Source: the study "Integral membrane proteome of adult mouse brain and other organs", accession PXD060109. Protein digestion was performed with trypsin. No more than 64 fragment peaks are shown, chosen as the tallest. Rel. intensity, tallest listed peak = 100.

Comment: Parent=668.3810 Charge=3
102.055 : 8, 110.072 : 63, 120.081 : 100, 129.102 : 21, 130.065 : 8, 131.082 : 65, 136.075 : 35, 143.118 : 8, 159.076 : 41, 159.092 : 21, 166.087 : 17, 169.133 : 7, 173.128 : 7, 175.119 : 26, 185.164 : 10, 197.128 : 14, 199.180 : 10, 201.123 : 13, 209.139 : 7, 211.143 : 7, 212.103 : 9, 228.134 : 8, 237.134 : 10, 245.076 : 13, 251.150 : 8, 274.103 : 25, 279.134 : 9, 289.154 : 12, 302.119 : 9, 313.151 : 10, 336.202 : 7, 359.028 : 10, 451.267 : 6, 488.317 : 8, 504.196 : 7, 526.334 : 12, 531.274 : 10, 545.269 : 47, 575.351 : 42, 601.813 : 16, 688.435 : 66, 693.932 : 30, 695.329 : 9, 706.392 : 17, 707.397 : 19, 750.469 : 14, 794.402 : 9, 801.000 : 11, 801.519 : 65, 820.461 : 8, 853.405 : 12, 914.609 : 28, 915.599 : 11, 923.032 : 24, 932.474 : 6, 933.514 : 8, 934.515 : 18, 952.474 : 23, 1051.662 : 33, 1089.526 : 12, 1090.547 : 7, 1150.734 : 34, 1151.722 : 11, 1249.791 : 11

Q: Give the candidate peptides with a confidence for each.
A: SADETIHVVHLILSSLLR
Estimated confidence: high, 99%

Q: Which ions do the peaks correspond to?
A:
- imm(E), 102.06
- imm(H), 110.07
- a2+, 131.08
- b2+, 159.08
- internal-LS-CO, 173.13
- y1+, 175.12
- internal-LS, 201.12
- internal-HV-CO, 209.14
- internal-HV, 237.13
- internal-DE, 245.08
- internal-IH, 251.15
- b3+, 274.10
- internal-HVV, 336.20
- internal-TIHV, 451.27
- y4+, 488.32
- b5+, 504.20
- y9++, 526.33
- b10++, 545.27
- y5+, 575.35
- b11++, 601.81
- y6+, 688.44
- y12++, 693.93
- y13++, 750.47
- y14++, 801.00
- y7+, 801.52
- b8+, 853.41
- y8+, 914.61
- y16++, 923.03
- b9+, 952.47
- y9+, 1051.66
- b10+, 1089.53
- y10+, 1150.73
- y11+, 1249.79

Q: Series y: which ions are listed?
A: y1, y4, y5, y6, y7, y8, y9, y10, y11, y12, y13, y14 and y16.

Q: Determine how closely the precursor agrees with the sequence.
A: A theoretical m/z of 668.3810 puts the error at 0.0 ppm.

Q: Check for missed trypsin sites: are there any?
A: No missed sites.

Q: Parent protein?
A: E3 ubiquitin-protein ligase RNF213 (Rnf213, E9Q555), residues 4581 to 4598; number of other genes with the same peptide: 1.